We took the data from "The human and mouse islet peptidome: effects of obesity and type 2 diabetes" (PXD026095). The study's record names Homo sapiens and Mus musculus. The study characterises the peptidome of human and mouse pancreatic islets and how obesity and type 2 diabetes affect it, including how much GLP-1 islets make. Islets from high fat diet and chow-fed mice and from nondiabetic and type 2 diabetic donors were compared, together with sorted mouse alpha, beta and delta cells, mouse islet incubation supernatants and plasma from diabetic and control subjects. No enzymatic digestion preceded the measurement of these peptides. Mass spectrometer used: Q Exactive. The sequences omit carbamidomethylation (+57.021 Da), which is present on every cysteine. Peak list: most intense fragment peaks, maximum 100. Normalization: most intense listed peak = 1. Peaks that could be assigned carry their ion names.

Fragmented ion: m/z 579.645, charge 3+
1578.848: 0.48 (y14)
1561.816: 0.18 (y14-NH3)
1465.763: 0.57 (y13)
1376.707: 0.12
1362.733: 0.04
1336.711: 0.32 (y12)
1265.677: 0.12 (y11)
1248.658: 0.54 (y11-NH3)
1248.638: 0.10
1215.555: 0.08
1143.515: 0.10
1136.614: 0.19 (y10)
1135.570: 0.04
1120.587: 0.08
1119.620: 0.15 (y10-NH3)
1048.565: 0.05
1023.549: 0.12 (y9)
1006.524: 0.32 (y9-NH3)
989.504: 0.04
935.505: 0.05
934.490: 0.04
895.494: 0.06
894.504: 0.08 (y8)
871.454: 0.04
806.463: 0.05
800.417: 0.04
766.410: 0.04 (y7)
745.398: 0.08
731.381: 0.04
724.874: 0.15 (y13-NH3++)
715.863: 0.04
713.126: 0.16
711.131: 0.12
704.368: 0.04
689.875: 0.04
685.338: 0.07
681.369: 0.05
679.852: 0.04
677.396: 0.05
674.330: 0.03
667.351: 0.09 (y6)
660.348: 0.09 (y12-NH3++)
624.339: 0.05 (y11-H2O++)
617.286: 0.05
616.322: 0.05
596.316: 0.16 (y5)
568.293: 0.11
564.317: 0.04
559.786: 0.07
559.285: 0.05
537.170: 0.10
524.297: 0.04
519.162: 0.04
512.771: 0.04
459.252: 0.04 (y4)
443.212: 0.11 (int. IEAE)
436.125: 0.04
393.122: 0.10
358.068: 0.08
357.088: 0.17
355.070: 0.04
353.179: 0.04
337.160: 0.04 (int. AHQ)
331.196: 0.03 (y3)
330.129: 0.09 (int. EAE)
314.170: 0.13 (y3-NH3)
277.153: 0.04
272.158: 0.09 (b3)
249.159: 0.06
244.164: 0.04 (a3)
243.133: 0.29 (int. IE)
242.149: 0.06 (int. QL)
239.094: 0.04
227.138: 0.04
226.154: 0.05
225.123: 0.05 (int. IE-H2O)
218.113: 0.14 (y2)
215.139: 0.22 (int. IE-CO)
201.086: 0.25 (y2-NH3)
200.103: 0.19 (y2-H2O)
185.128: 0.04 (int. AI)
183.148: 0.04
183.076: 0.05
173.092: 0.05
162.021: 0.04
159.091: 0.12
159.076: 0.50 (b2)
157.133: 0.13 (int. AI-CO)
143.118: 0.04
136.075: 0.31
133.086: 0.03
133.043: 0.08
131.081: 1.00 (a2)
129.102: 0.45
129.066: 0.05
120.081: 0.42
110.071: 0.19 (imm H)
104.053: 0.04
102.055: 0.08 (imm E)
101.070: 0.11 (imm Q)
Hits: {"SAIEAELEKVAHQLQA": 0.99}
Calculated monoisotopic mass: 1735.9105 Da
Cleavages seen: 13 of 15